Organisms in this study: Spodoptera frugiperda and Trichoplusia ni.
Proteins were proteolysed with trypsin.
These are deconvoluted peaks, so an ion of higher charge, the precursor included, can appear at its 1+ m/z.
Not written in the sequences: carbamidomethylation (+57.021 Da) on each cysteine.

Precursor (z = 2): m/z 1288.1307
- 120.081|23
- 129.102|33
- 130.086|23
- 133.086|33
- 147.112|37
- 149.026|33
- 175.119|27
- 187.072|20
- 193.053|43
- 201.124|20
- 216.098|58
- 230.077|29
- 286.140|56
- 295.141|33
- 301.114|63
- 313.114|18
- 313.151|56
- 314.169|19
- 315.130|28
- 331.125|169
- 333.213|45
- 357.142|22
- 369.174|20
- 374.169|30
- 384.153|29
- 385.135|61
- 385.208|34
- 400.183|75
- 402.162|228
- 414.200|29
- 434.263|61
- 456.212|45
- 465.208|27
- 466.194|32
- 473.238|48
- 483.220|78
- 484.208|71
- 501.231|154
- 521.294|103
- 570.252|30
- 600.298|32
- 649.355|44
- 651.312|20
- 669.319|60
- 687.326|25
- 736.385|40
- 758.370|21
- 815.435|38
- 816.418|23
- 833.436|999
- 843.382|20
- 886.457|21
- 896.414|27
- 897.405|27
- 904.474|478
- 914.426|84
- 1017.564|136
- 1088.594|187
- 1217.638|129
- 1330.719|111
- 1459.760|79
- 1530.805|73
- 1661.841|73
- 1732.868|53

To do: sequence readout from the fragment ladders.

The precursor ion (m/z 1288.1307, charge 2+) has a neutral mass of 2574.247 Da.

The y ions, taken from the C-terminus, build up from water plus a proton (19.018):
y1 147.112: +128.094 = K
y3 333.213: +186.101 = a gap, perhaps S + V
y4 434.263: +101.050 = T
y5 521.294: +87.031 = S
y6 649.355: +128.061 = Q
y7 736.385: +87.030 = S
y8 833.436: +97.051 = P
y9 904.474: +71.038 = A
y10 1017.564: +113.090 = L/I
y11 1088.594: +71.030 = A
y12 1217.638: +129.044 = E
y13 1330.719: +113.081 = L/I
y14 1459.760: +129.041 = E
y15 1530.805: +71.045 = A
y16 1661.841: +131.036 = M
y17 1732.868: +71.027 = A
From the last y ion up to MH+: 842.39 = an unassigned stretch

We read the b series from the N-terminus, starting from a proton (1.007):
b2 216.098: +215.091 = a gap, perhaps N + T, or Q + S
b3 331.125: +115.027 = D
b4 402.162: +71.037 = A
b5 501.231: +99.069 = V
b6 600.298: +99.067 = V
b8 843.382: +243.084 = a gap, perhaps D + Q, or E + N, or G + W
b9 914.426: +71.044 = A

Partial sequence: (215.091 Da)DAVV(243.084 Da)AMAELEALAPSQST(186.101 Da)K. L = Leu or Ile.

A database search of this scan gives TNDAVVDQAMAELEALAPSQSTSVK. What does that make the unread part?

215.091 = TN (calculated 215.091)
243.084 = DQ (calculated 243.086)
186.101 = SV (calculated 186.100)
The whole peptide comes to 2574.248 Da, against 2574.247 measured.

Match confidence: 0.99
What each peak is:
- 129.102: y(1)-18
- 130.086: y(1)-17
- 147.112: y(1)
- 187.072: DA internal
- 216.098: b(2)
- 230.077: ND internal
- 286.140: DAV internal
- 295.141: PSQ-18 internal
- 301.114: NDA internal
- 313.114: b(3)-18
- 313.151: PSQ internal
- 314.169: VVD internal
- 315.130: DQA internal
- 331.125: b(3)
- 333.213: y(3)
- 374.169: a(4)
- 384.153: b(4)-18
- 385.135: b(4)-17
- 385.208: DAVV internal
- 400.183: NDAV internal
- 402.162: b(4)
- 414.200: VDQA internal
- 434.263: y(4)
- 473.238: a(5)
- 483.220: b(5)-18
- 484.208: b(5)-17
- 501.231: b(5)
- 521.294: y(5)
- 600.298: b(6)
- 649.355: y(6)
- 736.385: y(7)
- 815.435: y(8)-18
- 816.418: y(8)-17
- 833.436: y(8)
- 843.382: b(8)
- 886.457: y(9)-18
- 896.414: b(9)-18
- 897.405: b(9)-17
- 904.474: y(9)
- 914.426: b(9)
- 1017.564: y(10)
- 1088.594: y(11)
- 1217.638: y(12)
- 1330.719: y(13)
- 1459.760: y(14)
- 1530.805: y(15)
- 1661.841: y(16)
- 1732.868: y(17)